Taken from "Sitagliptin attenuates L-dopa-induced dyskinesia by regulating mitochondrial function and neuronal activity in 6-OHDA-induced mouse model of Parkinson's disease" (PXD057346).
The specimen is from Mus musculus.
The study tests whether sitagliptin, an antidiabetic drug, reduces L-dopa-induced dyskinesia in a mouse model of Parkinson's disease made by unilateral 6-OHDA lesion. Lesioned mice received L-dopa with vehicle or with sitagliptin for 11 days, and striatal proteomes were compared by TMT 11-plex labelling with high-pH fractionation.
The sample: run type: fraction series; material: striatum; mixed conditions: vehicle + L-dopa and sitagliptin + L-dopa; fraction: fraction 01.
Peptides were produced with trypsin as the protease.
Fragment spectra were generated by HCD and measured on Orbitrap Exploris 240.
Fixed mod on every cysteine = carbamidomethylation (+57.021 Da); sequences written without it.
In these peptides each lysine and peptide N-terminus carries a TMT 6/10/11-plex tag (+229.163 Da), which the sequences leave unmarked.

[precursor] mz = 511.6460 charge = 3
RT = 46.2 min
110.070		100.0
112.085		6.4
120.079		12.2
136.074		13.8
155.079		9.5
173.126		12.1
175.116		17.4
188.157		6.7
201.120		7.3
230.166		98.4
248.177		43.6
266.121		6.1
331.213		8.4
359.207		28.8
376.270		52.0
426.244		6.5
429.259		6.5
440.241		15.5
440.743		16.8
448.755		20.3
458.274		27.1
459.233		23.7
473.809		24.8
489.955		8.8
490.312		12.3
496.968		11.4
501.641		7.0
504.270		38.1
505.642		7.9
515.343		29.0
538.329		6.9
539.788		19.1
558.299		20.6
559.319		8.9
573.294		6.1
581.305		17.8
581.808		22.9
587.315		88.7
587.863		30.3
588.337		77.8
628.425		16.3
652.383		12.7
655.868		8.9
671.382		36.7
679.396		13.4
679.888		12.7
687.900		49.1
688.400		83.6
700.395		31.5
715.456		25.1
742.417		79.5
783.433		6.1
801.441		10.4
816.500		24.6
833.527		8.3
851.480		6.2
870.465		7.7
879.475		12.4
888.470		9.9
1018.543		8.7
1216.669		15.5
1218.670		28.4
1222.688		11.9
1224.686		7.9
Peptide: EVEITSLRK (very high, 99%)
Molecular formula: C62[13C]8H123N15[15N]2O20
Monoisotopic mass: 1531.9339 Da
Precursor mass error: -11.6 ppm
Matched intensity: 37%
Bond coverage: 7 of 8
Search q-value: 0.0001
Protein: GRIP and coiled-coil domain-containing protein 1 (Gcc1, Q9D4H2)
Organism: Mus musculus
Stretches of unproven order: L7-R8
Interpreted peaks: 112.09 = imm. R-17; 230.17 = cleaved tag; 331.21 = a1; 359.21 = b1; 376.27 = y1; 458.27 = b2; 473.81 = y6^2; 505.64 = prec-18^3; 515.34 = y2-17; 538.33 = y7^2; 559.32 = a3; 587.32 = b3; 587.86 = y8^2; 628.43 = y3-17; 700.40 = b4; 715.46 = y4-17; 783.43 = b5-18; 801.44 = b5; 816.50 = y5-17; 833.53 = y5; 870.47 = b6-18; 888.47 = b6
Probably co-isolated: NDVLAHQATVATVNK [z=4] - 459.23 = b2; 490.31 = y2; 558.30 = b3; 671.38 = b4; 742.42 = b5; 879.48 = b6